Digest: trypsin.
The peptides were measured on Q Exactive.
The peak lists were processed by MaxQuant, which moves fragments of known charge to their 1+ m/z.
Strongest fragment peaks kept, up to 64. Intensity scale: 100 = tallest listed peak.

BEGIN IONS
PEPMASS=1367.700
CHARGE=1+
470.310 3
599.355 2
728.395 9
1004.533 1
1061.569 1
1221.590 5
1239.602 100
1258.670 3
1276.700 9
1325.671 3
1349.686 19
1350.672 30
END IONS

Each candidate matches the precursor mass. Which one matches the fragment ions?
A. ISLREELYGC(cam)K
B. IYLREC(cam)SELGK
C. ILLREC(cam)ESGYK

Candidate A, ISLREELYGC(cam)K. Per candidate, the matched b and y ions number 6 for A, 1 for B and 1 for C.

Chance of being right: 99%
Interpreted peaks: 470.310 [b4+] | 599.355 [b5+] | 728.395 [b6+] | 1004.533 [b8+] | 1061.569 [b9+] | 1221.590 [b10+] | 1349.686 [precursor-H2O+] | 1350.672 [precursor-NH3+]